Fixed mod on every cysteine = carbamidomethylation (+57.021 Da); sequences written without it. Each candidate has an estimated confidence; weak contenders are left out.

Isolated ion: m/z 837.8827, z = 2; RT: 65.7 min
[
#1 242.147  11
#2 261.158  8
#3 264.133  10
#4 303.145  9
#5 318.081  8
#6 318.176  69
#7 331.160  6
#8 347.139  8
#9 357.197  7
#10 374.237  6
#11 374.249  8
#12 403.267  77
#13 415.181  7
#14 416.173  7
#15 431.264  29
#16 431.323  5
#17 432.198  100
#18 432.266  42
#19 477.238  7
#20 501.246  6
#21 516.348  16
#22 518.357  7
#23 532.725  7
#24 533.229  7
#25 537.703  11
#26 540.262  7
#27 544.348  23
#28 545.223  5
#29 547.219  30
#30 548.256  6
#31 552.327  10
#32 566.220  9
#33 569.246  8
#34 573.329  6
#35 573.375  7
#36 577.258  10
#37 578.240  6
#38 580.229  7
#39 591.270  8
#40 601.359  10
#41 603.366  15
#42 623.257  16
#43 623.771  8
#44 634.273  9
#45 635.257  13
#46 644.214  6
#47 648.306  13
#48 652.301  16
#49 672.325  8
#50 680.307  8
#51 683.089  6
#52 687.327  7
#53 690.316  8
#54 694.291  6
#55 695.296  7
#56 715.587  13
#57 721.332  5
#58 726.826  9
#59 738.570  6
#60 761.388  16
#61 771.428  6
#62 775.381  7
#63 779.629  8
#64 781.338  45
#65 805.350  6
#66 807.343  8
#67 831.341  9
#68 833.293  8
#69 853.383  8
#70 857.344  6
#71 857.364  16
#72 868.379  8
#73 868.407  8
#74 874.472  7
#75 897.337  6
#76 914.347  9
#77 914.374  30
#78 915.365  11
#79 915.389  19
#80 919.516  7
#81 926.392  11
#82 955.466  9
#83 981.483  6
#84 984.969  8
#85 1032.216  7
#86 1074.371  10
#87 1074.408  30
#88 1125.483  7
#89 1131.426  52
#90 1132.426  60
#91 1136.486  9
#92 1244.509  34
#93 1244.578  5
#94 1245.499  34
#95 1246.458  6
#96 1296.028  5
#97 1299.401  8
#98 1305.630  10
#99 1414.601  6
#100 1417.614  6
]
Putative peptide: IFGIIGCGYFDPCR
Certainty: 0.99
Modifications: only the fixed ones
Molecular formula: C76H111N19O20S2
Theoretical neutral mass: 1673.7694 Da
Precursor mass error: -11.1 ppm
Explained intensity: 50%
Bond coverage: 11 of 13
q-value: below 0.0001
Neutral mass: 1673.751 Da
Stretches of unproven order: P12-R14
Matched peaks:
ion	m/z
y3	432.198
y4	547.219
y5	694.291
y6	857.364
y7	914.374
y8	1074.408
y8 2+	537.703
y9	1131.426
y9 2+	566.220
y10	1244.509
y12	1414.601
y13 2+	781.338
b2	261.158
b3	318.176
b4	431.264
b5	544.348
b6	601.359
b7	761.388
b9	981.483
y3-NH3	415.181
y7-NH3	897.337
a4	403.267
a5	516.348
y9 isotope	1132.426

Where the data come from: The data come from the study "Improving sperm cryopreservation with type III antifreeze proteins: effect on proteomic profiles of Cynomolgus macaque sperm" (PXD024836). Conditions of this sample: organism: Macaca fascicularis; material: sperm. Protease used: trypsin. Measured on timsTOF Pro.